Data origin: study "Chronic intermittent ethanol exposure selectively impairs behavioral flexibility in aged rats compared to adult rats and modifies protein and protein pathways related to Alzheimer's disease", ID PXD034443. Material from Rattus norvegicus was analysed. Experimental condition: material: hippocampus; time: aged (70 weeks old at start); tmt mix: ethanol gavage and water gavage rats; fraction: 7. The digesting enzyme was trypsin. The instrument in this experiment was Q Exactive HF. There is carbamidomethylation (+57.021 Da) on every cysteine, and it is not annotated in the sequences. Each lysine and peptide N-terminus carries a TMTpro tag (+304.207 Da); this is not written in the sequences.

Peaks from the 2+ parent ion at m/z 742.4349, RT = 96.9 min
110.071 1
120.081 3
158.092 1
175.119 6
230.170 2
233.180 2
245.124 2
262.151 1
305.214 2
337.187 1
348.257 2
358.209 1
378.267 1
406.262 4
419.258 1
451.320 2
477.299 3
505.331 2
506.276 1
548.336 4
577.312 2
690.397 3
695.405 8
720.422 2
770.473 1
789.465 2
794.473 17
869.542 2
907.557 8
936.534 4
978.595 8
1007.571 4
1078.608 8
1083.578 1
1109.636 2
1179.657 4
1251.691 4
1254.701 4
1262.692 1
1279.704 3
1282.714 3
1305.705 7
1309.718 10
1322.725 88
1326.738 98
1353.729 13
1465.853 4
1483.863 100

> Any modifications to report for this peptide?
The answer is no.

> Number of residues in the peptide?
Its length is 11 residues.

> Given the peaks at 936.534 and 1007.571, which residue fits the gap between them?
Observed 71.037, residue mass 71.037, matched to alanine (A).

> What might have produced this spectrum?
TAAFVLAMLSR
Confidence in the match: confident
Next best: none found

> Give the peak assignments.
y1+ at 175.119 | y2+ at 262.151 | y4+ at 506.276 | y5+ at 577.312 | y6+ at 690.397 | y7+ at 789.465 | y8+ at 936.534 | y9+ at 1007.571 | y10+ at 1078.608 | b1+ at 406.262 | b2+ at 477.299 | b3+ at 548.336 | b4+ at 695.405 | b5+ at 794.473 | b6+ at 907.557 | b7+ at 978.595 | b8+ at 1109.636 | y1-NH3+ at 158.092 | y2-NH3+ at 245.124 | y3-NH3+ at 358.209 | y6-NH3++ at 337.187 | a1+ at 378.267 | prec+ at 1483.863 | imm(F) at 120.081 | cleaved tag at 305.214